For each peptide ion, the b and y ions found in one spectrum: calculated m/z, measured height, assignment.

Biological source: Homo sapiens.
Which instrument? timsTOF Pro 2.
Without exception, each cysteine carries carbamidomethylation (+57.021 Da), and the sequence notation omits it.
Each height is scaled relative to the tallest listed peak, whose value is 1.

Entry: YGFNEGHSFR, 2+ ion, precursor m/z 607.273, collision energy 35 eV
<pre>
221.092 / 0.39 = b2,
322.187 / 0.83 = y2,
409.219 / 0.63 = y3,
482.203 / 0.38 = b4,
546.278 / 0.97 = y4,
603.300 / 0.52 = y5,
611.246 / 0.31 = b5,
732.342 / 1.00 = y6,
805.326 / 0.28 = b7,
846.385 / 0.52 = y7,
892.358 / 0.24 = b8,
993.454 / 0.26 = y8,
1050.475 / 0.44 = y9
</pre>

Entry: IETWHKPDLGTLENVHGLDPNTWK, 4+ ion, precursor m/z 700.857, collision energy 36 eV
<pre>
243.134 / 0.84 = b2,
333.192 / 0.49 = y2,
344.182 / 0.46 = b3,
434.240 / 0.56 = y3,
437.227 / 0.27 = y7++,
504.251 / 0.43 = b8++,
534.267 / 0.69 = y9++,
560.793 / 0.46 = b9++,
589.304 / 0.30 = b10++,
640.823 / 0.54 = y11++,
645.336 / 0.45 = y5,
667.320 / 0.22 = b5,
696.370 / 0.51 = b12++,
705.344 / 0.68 = y12++,
760.362 / 0.27 = y6,
761.886 / 0.31 = y13++,
812.410 / 0.16 = y14++,
817.912 / 0.16 = b14++,
840.921 / 0.28 = y15++,
930.468 / 0.54 = y8,
954.976 / 0.38 = y17++,
964.487 / 0.42 = b17++,
1003.503 / 1.00 = y18++,
1007.495 / 0.30 = b8,
1067.527 / 0.31 = y9,
1067.550 / 0.31 = y19++,
1078.542 / 0.26 = b19++,
1166.595 / 0.09 = y10,
1278.648 / 0.22 = b11
</pre>

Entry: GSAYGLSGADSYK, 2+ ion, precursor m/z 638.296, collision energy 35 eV
<pre>
640.294 / 0.19 = y6,
727.326 / 0.98 = y7,
897.431 / 1.00 = y9,
1060.495 / 0.19 = y10,
1131.532 / 0.72 = y11
</pre>

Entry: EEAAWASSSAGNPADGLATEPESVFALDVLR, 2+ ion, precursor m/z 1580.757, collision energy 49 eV
<pre>
502.298 / 1.00 = y4,
686.420 / 0.91 = y6,
833.488 / 0.42 = y7,
1245.684 / 0.82 = y11,
1374.726 / 0.82 = y12,
1475.774 / 0.16 = y13
</pre>

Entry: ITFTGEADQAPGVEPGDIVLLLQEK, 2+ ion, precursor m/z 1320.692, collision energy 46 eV
<pre>
404.214 / 1.00 = y3,
517.298 / 0.37 = y4,
835.383 / 0.37 = b8,
842.535 / 0.64 = y7,
963.442 / 0.53 = b9,
1034.479 / 0.10 = b10,
1224.720 / 0.50 = y11,
1416.664 / 0.71 = b14,
1606.905 / 0.12 = y15
</pre>

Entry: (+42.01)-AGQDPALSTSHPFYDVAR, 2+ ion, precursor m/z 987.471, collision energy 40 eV
<pre>
299.135 / 0.71 = b3,
345.224 / 0.80 = y3,
582.252 / 0.27 = b6,
695.336 / 1.00 = b7,
867.436 / 0.55 = y7,
1091.527 / 0.50 = y9,
1107.506 / 0.64 = b11,
1192.575 / 0.74 = y10,
1279.607 / 0.45 = y11
</pre>

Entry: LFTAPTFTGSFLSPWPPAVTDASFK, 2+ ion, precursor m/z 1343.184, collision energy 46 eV
<pre>
879.461 / 0.68 = b8,
935.483 / 0.70 = y9,
1032.536 / 1.00 = y10,
1315.668 / 0.88 = y12,
1402.700 / 0.92 = y13,
1515.784 / 0.15 = y14
</pre>

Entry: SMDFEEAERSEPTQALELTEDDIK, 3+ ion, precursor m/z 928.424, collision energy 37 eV
<pre>
481.175 / 0.49 = b4,
610.218 / 0.28 = b5,
619.293 / 0.34 = y5,
656.262 / 0.94 = b11++,
720.341 / 0.94 = y6,
736.878 / 1.00 = y13++,
739.260 / 0.18 = b6,
755.312 / 0.72 = b13++,
810.297 / 0.45 = b7,
833.425 / 0.59 = y7,
854.860 / 0.55 = b15++,
911.402 / 0.64 = b16++,
922.965 / 0.76 = y16++,
962.468 / 0.59 = y8,
987.487 / 0.41 = y17++,
1023.005 / 0.08 = y18++,
1075.552 / 0.31 = y9,
1082.989 / 0.61 = b19++,
1087.527 / 0.63 = y19++,
1095.441 / 0.55 = b9,
1152.048 / 0.70 = y20++,
1225.582 / 0.51 = y21++,
1274.647 / 0.55 = y11,
1283.096 / 0.80 = y22++,
1311.516 / 0.19 = b11,
1472.748 / 0.17 = y13
</pre>

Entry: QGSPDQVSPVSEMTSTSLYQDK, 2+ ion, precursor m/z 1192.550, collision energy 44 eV
<pre>
613.258 / 0.58 = b6,
712.326 / 1.00 = b7,
799.358 / 0.39 = b8,
995.479 / 0.50 = b10,
1211.554 / 0.31 = b12,
1302.588 / 0.07 = y11,
1389.620 / 0.08 = y12,
1585.741 / 0.43 = y14,
1672.773 / 0.08 = y15
</pre>

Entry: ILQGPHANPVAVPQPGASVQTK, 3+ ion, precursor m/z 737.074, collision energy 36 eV
<pre>
227.175 / 0.11 = b2,
359.206 / 0.04 = b7++,
394.219 / 0.14 = y8++,
458.248 / 0.14 = y9++,
464.754 / 0.23 = b9++,
506.775 / 0.20 = y10++,
514.288 / 0.13 = b10++,
549.806 / 0.11 = b11++,
556.309 / 0.19 = y11++,
562.320 / 0.06 = y5,
633.357 / 0.08 = y6,
646.367 / 0.12 = b6,
690.378 / 0.06 = y7,
717.404 / 0.09 = b7,
787.431 / 1.00 = y8,
831.447 / 0.19 = b8,
899.484 / 0.06 = y18++,
915.489 / 0.09 = y9,
928.500 / 0.03 = b9,
1012.542 / 0.19 = y10,
1027.568 / 0.09 = b10,
1098.605 / 0.13 = b11,
1111.611 / 0.10 = y11,
1182.648 / 0.10 = y12,
1197.674 / 0.14 = b12,
1422.785 / 0.03 = b14
</pre>

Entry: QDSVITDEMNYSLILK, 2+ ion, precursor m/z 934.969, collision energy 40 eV
<pre>
244.093 / 0.20 = b2,
260.197 / 0.40 = y2,
331.125 / 1.00 = b3,
373.281 / 0.42 = y3,
430.193 / 0.39 = b4,
486.365 / 0.45 = y4,
543.277 / 0.55 = b5,
573.397 / 0.15 = y5,
644.325 / 0.26 = b6,
736.460 / 0.58 = y6,
759.352 / 0.35 = b7,
850.503 / 0.40 = y7,
888.395 / 0.32 = b8,
981.544 / 0.49 = y8,
1019.435 / 0.29 = b9,
1110.586 / 0.13 = y9,
1225.613 / 0.37 = y10,
1326.661 / 0.55 = y11,
1439.745 / 0.15 = y12
</pre>

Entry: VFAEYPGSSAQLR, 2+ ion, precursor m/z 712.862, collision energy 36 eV
<pre>
247.144 / 0.63 = b2,
318.181 / 0.35 = b3,
447.224 / 0.15 = b4,
574.331 / 0.31 = y5,
610.287 / 0.42 = b5,
661.363 / 0.27 = y6,
718.384 / 1.00 = y7,
815.437 / 0.91 = y8,
978.500 / 0.05 = y9,
1107.543 / 0.06 = y10,
1178.580 / 0.59 = y11,
1325.648 / 0.28 = y12
</pre>

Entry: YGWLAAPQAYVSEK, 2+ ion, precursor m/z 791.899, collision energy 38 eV
<pre>
407.171 / 0.75 = b3,
462.256 / 0.89 = y4,
591.293 / 0.68 = b5,
625.319 / 0.52 = y5,
662.330 / 0.24 = b6,
696.356 / 0.52 = y6,
759.382 / 0.68 = b7,
824.415 / 0.38 = y7,
887.441 / 0.30 = b8,
921.468 / 1.00 = y8,
958.478 / 0.51 = b9,
992.505 / 0.40 = y9,
1063.542 / 0.49 = y10,
1176.626 / 0.21 = y11
</pre>